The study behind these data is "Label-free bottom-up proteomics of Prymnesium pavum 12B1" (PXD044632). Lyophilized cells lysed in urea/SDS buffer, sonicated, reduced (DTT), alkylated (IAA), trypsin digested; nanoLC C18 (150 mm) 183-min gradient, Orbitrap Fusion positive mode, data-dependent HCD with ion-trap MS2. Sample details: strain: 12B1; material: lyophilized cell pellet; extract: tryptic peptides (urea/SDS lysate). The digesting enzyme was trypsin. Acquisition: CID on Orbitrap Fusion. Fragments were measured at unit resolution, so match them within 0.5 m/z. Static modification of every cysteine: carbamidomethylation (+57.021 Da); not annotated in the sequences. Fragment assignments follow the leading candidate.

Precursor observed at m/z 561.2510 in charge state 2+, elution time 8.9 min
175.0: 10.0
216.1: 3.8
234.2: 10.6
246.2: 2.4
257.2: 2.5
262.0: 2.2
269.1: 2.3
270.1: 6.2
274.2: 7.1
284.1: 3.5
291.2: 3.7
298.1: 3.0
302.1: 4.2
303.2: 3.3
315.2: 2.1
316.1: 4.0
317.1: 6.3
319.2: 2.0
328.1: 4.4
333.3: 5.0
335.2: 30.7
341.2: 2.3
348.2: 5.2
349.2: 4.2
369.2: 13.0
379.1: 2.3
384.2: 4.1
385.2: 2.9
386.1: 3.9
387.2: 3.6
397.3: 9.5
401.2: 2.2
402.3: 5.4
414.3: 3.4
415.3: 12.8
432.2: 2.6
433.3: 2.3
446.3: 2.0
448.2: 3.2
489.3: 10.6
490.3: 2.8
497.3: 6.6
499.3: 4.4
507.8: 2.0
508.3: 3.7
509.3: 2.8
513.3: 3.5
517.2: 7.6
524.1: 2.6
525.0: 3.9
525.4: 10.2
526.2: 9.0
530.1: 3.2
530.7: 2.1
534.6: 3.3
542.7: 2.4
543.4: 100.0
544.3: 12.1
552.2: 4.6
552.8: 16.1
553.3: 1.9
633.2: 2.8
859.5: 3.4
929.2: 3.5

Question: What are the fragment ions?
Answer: y1 +R 175.0 | y2 +V 274.2 | y3 +Q 402.3 | y4 +S 489.3 | b6 633.2 | y2-NH3 257.2 | y5-NH3 543.4 | b3-NH3 328.1 | a3 317.1 | y4 iso1 490.3 | y5-NH3 iso1 544.3

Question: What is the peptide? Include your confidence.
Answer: ETNGCASQVR, 98%

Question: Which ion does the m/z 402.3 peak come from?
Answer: The annotation at m/z 402.3 is y3, which stands for the last 3 residues (QVR), charge 1+.

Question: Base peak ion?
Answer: The ion y5-NH3 gives the peak at m/z 543.4; it corresponds to the last 5 residues (ASQVR), charge 1+ after loss of ammonia.

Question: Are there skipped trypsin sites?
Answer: None.

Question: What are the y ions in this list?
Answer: y1, y2, y3 and y4.